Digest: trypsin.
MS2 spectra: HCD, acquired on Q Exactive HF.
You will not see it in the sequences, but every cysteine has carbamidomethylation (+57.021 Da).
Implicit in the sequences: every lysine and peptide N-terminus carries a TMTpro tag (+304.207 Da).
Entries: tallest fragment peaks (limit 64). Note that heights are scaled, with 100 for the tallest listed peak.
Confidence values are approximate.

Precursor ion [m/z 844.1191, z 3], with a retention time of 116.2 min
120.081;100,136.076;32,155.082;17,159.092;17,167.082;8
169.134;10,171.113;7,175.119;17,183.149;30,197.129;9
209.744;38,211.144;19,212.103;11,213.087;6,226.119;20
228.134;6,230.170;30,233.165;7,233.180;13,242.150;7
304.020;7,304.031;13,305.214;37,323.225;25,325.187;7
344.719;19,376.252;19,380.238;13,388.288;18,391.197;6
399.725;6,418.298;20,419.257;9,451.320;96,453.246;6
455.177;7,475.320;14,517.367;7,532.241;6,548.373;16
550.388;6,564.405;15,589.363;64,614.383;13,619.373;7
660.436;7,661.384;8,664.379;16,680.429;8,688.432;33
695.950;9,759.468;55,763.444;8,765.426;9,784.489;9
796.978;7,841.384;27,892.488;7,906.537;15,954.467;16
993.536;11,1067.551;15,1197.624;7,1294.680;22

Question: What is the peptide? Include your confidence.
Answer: AVNVAFLGCPGFTEVLQTFR (99%)

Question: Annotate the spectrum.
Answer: y1 175.119 | y5 664.379 | y6 763.444 | y7 892.488 | y8 993.536 | y10 1197.624 | y11 1294.680 | b1 376.252 | b2 475.320 | b3 589.363 | b4 688.432 | b5 759.468 | b6 906.537 | a4 660.436 | internal PGFTE 532.241 | Imm-F 120.081 | cleaved tag 305.214